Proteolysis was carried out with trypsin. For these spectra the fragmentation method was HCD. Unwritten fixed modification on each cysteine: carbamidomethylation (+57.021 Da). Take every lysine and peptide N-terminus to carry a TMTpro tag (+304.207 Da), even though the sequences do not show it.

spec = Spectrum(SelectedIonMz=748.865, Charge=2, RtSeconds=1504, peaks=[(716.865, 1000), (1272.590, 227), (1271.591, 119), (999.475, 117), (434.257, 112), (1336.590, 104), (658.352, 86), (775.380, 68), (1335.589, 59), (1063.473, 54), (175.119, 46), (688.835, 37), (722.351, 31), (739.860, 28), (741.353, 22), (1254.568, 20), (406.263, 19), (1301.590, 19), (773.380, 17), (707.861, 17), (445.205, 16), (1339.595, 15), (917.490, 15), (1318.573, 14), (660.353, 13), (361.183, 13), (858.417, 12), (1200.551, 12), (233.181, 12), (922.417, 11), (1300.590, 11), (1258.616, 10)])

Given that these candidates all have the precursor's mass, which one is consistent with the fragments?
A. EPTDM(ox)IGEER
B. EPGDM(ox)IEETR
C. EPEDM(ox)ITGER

Option C: EPEDM(ox)ITGER.

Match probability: 0.99
Peak identities:
175.119 y1
361.183 y3
406.263 a1
434.257 b1
445.205 y4-NH3
658.352 y6-CH4SO
660.353 b3
716.865 parent-CH4SO++
722.351 y6
739.860 parent-H2O++
773.380 y7-CH4SO
775.380 b4
858.417 b5-CH4SO
922.417 b5
999.475 y9-CH4SO
1063.473 y9
1258.616 b9-CH4SO